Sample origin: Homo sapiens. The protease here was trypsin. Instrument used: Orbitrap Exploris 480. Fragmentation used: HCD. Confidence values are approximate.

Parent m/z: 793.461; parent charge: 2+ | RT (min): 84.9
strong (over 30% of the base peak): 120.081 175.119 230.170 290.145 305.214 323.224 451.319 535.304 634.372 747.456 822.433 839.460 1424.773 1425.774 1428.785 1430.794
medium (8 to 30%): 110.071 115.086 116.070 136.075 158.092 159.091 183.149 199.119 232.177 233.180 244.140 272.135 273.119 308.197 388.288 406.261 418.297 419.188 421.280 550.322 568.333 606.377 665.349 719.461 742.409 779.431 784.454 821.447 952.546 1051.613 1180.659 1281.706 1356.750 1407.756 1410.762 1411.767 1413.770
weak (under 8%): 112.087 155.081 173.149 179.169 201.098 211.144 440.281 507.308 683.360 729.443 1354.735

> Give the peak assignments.
* 112.087 = immonium R-NH3
* 158.092 = y1-NH3
* 175.119 = y1
* 183.149 = internal IP-CO
* 211.144 = internal IP
* 272.135 = y2-H2O
* 273.119 = y2-NH3
* 290.145 = y2
* 305.214 = cleaved tag
* 308.197 = internal IPP
* 406.261 = b1
* 419.188 = y3
* 421.280 = internal IPPL
* 507.308 = a2
* 535.304 = b2
* 550.322 = internal PPLIE
* 606.377 = a3
* 634.372 = b3
* 665.349 = internal PPLIEN[+0.9840]
* 719.461 = a4
* 729.443 = b4-H2O
* 742.409 = y6
* 747.456 = b4
* 784.454 = precursor-H2O(2+)
* 821.447 = y7-H2O
* 822.433 = y7-NH3
* 839.460 = y7
* 952.546 = y8
* 1051.613 = y9
* 1180.659 = y10

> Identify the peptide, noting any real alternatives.
[+304.2071]-TEVIPPLIEN[+0.9840]R (prob. 99%)

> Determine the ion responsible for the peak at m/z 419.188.
Peak at m/z 419.188, assigned y3: the last 3 residues (ENR), charge 1+.

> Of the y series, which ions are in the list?
y1, y2, y3, y6, y7, y8, y9 and y10.

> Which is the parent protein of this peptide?
Apolipoprotein B-100 (APOB, P04114), residues 950 to 960.